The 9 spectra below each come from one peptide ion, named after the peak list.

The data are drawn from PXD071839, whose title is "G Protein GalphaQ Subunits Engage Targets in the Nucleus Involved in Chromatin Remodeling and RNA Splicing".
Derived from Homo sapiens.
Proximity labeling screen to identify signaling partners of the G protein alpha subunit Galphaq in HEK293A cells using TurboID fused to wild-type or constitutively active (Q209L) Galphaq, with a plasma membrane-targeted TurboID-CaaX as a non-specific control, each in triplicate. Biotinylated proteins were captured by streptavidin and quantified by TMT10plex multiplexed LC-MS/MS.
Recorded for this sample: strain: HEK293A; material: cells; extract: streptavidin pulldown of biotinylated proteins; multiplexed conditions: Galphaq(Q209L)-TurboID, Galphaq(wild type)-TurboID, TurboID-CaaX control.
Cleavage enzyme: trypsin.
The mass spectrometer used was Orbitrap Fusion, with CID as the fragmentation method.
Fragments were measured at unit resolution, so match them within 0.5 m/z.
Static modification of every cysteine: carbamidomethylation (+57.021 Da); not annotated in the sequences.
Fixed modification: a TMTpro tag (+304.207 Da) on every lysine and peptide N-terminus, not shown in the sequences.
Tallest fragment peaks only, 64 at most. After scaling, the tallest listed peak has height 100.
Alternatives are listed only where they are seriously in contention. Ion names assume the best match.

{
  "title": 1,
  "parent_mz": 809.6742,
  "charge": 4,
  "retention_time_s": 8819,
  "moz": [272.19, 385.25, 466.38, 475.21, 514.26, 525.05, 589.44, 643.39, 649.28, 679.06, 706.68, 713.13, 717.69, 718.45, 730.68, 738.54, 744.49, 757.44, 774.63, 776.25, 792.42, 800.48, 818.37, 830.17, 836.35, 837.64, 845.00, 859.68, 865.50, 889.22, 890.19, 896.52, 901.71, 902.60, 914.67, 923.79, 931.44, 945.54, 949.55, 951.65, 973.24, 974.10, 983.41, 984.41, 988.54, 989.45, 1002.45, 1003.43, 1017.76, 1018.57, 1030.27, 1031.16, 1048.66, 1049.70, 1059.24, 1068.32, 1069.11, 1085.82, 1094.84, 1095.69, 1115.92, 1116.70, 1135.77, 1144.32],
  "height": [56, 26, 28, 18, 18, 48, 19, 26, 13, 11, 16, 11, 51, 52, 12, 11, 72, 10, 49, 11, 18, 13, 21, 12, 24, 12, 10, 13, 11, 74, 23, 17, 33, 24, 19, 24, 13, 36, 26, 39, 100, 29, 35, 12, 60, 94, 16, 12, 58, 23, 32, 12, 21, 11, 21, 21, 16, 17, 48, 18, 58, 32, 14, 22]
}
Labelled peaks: 272.19 y2, 385.25 y3, 514.26 y4, 643.39 y5, 744.49 y6, 988.54 y8, 730.68 y13^2, 845.00 y15^2, 901.71 y16^2, 1030.27 y18^2, 1094.84 y19^2, 1144.32 y20^2, 949.55 b6, 1048.66 b7, 889.22 b13^2, 1017.76 b16^2, 1068.32 b17^2, 973.24 b15-H2O^2, 1059.24 b17-H2O^2, 1115.92 b18-H2O^2, 1049.70 b7 iso1
Proposed peptide: VMVDSLVEQEIQTSVATLDETEELPR (firm)
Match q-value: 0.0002
Protein's organism: Homo sapiens
Residues whose order the peaks leave open: V1-L6, Q9-E10, Q12-T13, S14-A16, D19-E20, P25-R26

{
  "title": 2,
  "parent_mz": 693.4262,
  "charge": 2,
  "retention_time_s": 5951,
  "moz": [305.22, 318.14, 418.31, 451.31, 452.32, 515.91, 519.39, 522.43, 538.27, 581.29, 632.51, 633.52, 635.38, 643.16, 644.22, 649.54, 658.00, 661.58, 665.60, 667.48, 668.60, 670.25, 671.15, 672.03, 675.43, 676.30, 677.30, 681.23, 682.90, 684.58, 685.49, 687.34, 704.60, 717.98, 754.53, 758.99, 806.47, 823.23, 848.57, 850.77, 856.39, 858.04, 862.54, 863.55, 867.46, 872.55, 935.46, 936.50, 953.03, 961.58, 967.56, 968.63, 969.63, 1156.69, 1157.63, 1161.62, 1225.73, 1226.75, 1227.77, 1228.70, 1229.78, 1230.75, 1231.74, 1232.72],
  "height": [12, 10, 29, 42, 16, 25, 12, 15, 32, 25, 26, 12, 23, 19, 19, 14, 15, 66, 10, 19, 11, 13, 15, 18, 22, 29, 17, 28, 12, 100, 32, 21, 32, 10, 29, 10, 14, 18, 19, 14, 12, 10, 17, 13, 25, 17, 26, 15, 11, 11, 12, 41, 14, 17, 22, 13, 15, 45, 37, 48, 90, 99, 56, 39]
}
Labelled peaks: 451.31 y1, 538.27 y2, 667.48 y3, 754.53 y4, 867.46 y5, 968.63 y6, 418.31 b1, 519.39 b2, 632.51 b3, 848.57 b5, 935.46 b6, 684.58 precursor-H2O^2, 452.32 y1 iso1, 633.52 b3 iso1, 936.50 b6 iso1, 969.63 y6 iso1
Proposed peptide: LTLSESK (firm)
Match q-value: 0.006
Protein's organism: Homo sapiens
Residues whose order the peaks leave open: none

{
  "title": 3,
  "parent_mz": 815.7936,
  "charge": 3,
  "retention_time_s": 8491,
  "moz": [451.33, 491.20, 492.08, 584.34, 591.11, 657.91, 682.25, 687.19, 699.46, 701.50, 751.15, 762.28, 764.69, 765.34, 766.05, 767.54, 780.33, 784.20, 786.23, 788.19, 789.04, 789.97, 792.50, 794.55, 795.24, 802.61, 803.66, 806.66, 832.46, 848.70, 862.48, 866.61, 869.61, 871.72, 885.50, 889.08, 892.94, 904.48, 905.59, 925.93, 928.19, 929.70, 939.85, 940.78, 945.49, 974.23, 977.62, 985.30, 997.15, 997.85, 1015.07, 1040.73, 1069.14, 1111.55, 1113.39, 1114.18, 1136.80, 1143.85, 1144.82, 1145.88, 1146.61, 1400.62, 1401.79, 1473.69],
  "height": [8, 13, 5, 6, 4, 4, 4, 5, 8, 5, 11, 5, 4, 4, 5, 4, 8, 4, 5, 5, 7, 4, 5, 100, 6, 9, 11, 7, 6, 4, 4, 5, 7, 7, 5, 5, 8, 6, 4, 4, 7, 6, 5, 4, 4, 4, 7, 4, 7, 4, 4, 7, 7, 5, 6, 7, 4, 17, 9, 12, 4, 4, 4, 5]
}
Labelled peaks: 832.46 y7, 945.49 y8, 866.61 b2, 491.20 b3^2, 1401.79 b7, 751.15 b8^2, 871.72 b10^2, 928.19 b11^2, 977.62 b12^2
Proposed peptide: EKDGEFSVLQLVGM(+15.99)LR (firm)
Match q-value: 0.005
Protein's organism: Homo sapiens
Residues whose order the peaks leave open: E1-K2, G4-S7, G13-R16

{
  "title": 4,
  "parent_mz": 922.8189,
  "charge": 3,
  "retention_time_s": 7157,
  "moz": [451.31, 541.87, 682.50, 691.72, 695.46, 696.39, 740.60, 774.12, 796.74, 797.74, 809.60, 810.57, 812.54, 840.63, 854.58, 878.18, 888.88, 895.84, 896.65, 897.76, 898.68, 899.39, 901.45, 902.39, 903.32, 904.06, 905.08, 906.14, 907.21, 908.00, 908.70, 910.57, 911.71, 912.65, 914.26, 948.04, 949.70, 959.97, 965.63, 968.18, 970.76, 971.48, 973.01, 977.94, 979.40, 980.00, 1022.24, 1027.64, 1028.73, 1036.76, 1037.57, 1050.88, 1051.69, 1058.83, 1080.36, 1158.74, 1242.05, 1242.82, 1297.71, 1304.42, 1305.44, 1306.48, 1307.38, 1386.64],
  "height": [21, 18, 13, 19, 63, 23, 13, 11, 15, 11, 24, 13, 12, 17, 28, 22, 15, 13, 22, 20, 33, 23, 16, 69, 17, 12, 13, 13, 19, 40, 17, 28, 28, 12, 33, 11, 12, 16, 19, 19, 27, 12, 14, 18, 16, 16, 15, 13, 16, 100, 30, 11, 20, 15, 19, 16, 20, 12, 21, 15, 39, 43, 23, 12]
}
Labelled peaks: 451.31 y1, 695.46 y3, 809.60 y4, 541.87 b4^2, 740.60 b7^2, 854.58 b9^2, 979.40 b11^2, 1036.76 b12^2, 1158.74 b14^2, 949.70 b3-H2O, 1027.64 b12-H2O^2, 696.39 y3 iso1
Proposed peptide: KTEDSFYNNSYNPFK (firm)
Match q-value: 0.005
Protein's organism: Homo sapiens
Residues whose order the peaks leave open: K1-D4, S5-Y7, S10-Y11, P13-F14

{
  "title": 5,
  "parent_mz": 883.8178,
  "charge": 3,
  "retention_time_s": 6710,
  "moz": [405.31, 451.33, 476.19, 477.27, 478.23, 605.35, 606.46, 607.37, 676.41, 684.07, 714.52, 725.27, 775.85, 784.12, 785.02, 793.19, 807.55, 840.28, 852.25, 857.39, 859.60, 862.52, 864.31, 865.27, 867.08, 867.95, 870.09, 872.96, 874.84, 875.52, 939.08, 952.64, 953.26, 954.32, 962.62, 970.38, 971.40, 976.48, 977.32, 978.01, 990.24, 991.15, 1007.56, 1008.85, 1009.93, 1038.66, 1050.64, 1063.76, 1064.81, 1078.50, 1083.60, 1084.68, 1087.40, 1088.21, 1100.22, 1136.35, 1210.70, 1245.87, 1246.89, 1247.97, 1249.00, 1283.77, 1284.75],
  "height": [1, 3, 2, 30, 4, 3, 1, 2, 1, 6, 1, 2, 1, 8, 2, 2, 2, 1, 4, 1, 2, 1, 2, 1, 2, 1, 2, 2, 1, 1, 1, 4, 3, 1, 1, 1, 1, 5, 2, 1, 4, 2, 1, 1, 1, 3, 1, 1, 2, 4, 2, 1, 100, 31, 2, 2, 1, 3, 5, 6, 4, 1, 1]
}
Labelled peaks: 451.33 y1, 684.07 y9^2, 784.12 y11^2, 990.24 y15^2, 1038.66 y16^2, 1087.40 y17^2, 477.27 b2, 1100.22 b18^2, 478.23 b2 iso1
Proposed peptide: GDPPPISDAEFRPSSEIVK (good)
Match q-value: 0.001
Protein's organism: Homo sapiens
Residues whose order the peaks leave open: G1-D2, P5-D8, A9-E10, F11-V18

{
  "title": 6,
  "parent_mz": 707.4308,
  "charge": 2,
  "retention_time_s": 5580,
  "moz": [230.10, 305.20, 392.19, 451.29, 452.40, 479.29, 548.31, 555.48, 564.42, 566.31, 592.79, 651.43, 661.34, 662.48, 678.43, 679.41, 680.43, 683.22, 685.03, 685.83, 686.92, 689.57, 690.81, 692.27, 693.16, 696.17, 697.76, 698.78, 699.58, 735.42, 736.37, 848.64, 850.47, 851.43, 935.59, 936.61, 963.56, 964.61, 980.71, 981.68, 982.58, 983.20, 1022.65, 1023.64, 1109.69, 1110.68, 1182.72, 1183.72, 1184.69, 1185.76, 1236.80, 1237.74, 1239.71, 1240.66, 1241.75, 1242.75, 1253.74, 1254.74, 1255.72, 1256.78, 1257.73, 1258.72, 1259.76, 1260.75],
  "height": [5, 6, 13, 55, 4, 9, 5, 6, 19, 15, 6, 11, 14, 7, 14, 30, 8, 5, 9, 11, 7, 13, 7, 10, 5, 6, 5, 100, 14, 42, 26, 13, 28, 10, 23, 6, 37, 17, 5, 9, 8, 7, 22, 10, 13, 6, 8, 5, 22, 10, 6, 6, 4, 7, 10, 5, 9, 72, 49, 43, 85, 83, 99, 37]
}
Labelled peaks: 564.42 y2, 678.43 y3, 735.42 y4, 848.64 y5, 935.59 y6, 1022.65 y7, 392.19 b1, 479.29 b2, 566.31 b3, 679.41 b4, 850.47 b6, 963.56 b7, 548.31 b3-H2O, 651.43 a4, 451.29 y1 or a2, 661.34 b4-H2O or y3-NH3, 698.78 precursor-H2O^2, 680.43 b4 iso1, 851.43 b6 iso1, 936.61 y6 iso1, 964.61 b7 iso1, 1023.64 y7 iso1
Proposed peptide: SSSLGNLK (firm)
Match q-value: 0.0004
Protein's organism: Homo sapiens
Residues whose order the peaks leave open: none

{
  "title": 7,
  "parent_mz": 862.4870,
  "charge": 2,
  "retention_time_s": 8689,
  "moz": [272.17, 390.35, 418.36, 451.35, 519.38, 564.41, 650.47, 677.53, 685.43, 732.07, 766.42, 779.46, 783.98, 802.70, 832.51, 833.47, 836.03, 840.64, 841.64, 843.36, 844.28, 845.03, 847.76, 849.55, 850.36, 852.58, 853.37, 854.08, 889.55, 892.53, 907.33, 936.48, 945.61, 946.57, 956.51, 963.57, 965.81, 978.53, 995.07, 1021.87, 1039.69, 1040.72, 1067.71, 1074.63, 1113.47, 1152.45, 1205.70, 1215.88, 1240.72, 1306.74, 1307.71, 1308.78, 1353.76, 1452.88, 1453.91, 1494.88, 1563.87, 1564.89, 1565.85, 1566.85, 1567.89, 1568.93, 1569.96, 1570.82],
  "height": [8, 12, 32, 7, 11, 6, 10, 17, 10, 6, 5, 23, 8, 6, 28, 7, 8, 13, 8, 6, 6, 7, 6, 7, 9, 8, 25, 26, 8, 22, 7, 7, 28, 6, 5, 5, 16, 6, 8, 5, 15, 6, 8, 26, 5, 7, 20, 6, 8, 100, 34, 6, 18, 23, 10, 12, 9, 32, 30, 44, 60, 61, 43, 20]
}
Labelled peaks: 272.17 y2, 685.43 y6, 832.51 y7, 945.61 y8, 1074.63 y9, 1205.70 y10, 1306.74 y11, 418.36 b1, 519.38 b2, 650.47 b3, 779.46 b4, 892.53 b5, 1039.69 b6, 1240.72 b8, 1353.76 b9, 1452.88 b10, 390.35 a1, 853.37 precursor-H2O^2, 833.47 y7 iso1, 946.57 y8 iso1, 1040.72 b6 iso1, 1307.71 y11 iso1, 1453.91 b10 iso1
Proposed peptide: ITMELFSNIVPR (firm)
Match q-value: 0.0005
Protein's organism: Homo sapiens
Residues whose order the peaks leave open: S7-N8, P11-R12

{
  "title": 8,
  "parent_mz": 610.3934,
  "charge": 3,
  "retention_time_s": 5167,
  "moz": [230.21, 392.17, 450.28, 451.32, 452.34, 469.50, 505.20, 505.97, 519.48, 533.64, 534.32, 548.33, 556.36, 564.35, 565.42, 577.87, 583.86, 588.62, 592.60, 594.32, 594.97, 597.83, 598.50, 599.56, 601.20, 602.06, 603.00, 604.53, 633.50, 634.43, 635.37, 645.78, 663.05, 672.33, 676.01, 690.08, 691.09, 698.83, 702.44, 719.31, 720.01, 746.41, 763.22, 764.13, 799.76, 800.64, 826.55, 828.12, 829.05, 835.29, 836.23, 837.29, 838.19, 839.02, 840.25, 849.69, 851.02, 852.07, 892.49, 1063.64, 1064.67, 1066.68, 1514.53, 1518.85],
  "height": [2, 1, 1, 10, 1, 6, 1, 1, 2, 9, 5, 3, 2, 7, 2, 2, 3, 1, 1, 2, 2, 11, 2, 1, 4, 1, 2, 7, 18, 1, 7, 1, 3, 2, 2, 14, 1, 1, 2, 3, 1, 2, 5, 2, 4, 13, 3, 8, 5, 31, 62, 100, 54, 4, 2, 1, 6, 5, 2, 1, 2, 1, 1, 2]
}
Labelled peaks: 451.32 y1, 564.35 y2, 635.37 y3, 892.49 y5, 663.05 y6^2, 719.31 y7^2, 469.50 b3^2, 533.64 b4^2, 597.83 b5^2, 633.50 b6^2, 690.08 b7^2, 604.53 precursor-H2O^3, 452.34 y1 iso1, 565.42 y2 iso1
Proposed peptide: SLKEQAIK (firm)
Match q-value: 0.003
Protein's organism: Homo sapiens
Residues whose order the peaks leave open: none

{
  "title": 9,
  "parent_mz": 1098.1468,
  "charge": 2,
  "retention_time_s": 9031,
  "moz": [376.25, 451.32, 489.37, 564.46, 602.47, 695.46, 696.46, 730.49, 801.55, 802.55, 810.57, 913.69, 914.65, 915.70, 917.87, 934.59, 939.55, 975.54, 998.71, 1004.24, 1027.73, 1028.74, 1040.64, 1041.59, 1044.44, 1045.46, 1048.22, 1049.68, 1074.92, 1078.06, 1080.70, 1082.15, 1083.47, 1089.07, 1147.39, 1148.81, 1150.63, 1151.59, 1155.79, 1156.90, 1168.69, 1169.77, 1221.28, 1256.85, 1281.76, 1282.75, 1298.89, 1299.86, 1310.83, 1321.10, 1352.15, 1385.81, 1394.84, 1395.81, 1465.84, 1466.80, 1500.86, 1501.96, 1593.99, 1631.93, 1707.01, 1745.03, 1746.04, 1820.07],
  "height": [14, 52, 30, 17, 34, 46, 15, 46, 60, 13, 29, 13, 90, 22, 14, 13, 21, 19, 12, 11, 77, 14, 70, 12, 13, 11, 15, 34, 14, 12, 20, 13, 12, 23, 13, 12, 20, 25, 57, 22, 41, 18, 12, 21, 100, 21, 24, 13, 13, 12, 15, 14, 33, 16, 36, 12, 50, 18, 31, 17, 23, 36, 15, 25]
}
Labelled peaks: 451.32 y1, 564.46 y2, 695.46 y3, 810.57 y4, 939.55 y5, 1040.64 y6, 1168.69 y7, 1281.76 y8, 1394.84 y9, 1465.84 y10, 1593.99 y11, 1707.01 y12, 1820.07 y13, 376.25 b1, 489.37 b2, 602.47 b3, 730.49 b4, 801.55 b5, 914.65 b6, 1027.73 b7, 1155.79 b8, 1256.85 b9, 1385.81 b10, 1500.86 b11, 1631.93 b12, 1745.03 b13, 1150.63 y7-H2O, 1151.59 y7-NH3, 1089.07 precursor-H2O^2, 696.46 y3 iso1, 802.55 b5 iso1, 915.70 b6 iso1, 1028.74 b7 iso1, 1041.59 y6 iso1, 1156.90 b8 iso1, 1169.77 y7 iso1, 1282.75 y8 iso1, 1395.81 y9 iso1, 1466.80 y10 iso1, 1501.96 b11 iso1, 1746.04 b13 iso1
Proposed peptide: ALLQAILQTEDMLK (firm)
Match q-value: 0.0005
Protein's organism: Homo sapiens
Residues whose order the peaks leave open: none